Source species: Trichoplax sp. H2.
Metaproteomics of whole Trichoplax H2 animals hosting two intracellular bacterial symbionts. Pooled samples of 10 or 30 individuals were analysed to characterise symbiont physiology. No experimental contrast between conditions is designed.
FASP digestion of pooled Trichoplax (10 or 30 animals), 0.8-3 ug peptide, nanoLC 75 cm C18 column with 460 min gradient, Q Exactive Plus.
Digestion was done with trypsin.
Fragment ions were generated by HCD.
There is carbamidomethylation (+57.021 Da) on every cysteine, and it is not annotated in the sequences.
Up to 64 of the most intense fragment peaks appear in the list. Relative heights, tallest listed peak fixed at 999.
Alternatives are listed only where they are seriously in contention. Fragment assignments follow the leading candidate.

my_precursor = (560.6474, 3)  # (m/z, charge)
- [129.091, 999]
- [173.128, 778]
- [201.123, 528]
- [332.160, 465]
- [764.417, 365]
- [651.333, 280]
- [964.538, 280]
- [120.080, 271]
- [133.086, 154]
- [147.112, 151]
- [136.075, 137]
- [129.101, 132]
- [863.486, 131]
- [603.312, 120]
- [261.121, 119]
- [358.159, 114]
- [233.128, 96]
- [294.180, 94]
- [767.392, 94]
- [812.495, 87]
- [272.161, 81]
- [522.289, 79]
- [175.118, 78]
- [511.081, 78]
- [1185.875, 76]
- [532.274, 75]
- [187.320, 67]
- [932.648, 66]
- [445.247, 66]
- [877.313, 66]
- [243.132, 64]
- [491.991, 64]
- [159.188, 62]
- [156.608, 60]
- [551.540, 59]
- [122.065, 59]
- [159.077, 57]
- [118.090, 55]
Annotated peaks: 120.080 imm(F), 129.101 y1-H2O+, 136.075 imm(Y), 147.112 y1+, 173.128 a2+, 201.123 b2+, 233.128 internal PY-CO, 243.132 internal IE, 261.121 internal PY, 272.161 b3+, 294.180 y2+, 332.160 internal APY, 358.159 internal IED, 522.289 y4+, 532.274 b5+, 603.312 b6+, 651.333 y5+, 764.417 y6+, 863.486 y7+, 964.538 y8+
Sequence: SLAPYAITVIEDLFK
Match confidence: 99%
Formula: C80H126N16O23
Theoretical neutral mass: 1678.9182 Da
Mass error: +1.3 ppm
Matched intensity: 66%
Cleavages seen: 11 of 14
Protein match: Transmembrane protein 214 (TRIADDRAFT_58240, B3S190)
Precursor neutral mass: 1678.920 Da
Stretches of unproven order: S1-L2, P4-Y5, D12-L13